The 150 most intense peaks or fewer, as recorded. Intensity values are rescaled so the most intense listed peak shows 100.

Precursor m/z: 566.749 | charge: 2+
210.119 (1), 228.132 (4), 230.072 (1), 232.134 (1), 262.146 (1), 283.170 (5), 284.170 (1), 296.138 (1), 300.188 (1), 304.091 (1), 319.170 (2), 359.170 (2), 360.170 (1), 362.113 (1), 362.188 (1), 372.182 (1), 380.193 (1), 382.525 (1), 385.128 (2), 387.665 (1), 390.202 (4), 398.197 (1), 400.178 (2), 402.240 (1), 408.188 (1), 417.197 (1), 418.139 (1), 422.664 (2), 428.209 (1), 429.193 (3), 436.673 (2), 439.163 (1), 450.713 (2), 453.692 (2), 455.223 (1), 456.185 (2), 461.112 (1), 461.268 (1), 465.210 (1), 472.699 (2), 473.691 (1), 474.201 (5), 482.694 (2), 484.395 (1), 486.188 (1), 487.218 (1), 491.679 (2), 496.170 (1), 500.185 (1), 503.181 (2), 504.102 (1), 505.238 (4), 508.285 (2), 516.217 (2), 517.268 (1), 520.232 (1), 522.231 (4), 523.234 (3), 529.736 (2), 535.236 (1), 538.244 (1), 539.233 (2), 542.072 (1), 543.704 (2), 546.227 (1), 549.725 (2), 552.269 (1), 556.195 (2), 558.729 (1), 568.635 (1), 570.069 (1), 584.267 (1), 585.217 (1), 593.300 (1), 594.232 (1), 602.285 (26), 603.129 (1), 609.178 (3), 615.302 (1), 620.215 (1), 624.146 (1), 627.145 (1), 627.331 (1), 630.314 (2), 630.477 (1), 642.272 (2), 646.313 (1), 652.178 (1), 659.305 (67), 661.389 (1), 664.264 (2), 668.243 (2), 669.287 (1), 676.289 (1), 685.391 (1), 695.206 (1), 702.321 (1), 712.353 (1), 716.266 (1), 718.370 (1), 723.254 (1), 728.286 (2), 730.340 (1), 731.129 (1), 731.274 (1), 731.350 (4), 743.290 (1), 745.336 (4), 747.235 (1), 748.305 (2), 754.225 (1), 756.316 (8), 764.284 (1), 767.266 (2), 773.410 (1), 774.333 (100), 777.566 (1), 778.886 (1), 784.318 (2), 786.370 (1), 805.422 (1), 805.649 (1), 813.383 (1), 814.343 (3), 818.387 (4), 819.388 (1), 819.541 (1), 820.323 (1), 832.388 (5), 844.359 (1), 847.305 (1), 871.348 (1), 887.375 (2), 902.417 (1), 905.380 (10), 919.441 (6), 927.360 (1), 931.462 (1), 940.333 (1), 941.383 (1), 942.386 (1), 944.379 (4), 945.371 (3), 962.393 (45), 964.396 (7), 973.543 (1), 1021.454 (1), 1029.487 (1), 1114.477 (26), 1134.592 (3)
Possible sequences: {"GLGMDGPDAGSR": "99%"}
Modifications: none | Elemental formula: C44H73N15O18S | Calculated mass: 1131.4979 Da | Intensity explained: 61% | Backbone bonds with an ion: 10 of 11 | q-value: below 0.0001 | Order not fixed by the main ion series: S11-R12
Fragment annotation:
  774.333 y(8)
  659.305 y(7)
  962.393 y(10)
  602.285 y(6)
  905.380 y(9)
  756.316 y(8)-H2O
  474.201 b(5)
  228.132 b(3)
  390.202 y(4)
  505.238 y(5)
  944.379 y(10)-H2O
  814.343 b(9)
  945.371 y(10)-NH3
  472.699 y(10)-H2O 2+
  456.185 b(5)-H2O
  319.170 y(3)
  529.736 y(11)-NH3 2+
  359.170 b(4)
  887.375 y(9)-H2O
  642.272 y(7)-NH3
  743.290 b(8)
  871.348 b(10)
  387.665 y(8) 2+
  538.244 y(11) 2+
  584.267 y(6)-H2O
  262.146 y(2)
  210.119 b(3)-H2O
  487.218 y(5)-H2O
  360.170 b(4) iso1

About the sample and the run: This one is from Periconia digitata. Recorded for this sample: strain: Y3 (CNCM I-4278); material: mycelium. Peptides were produced with trypsin as the protease. Which instrument? timsTOF Pro.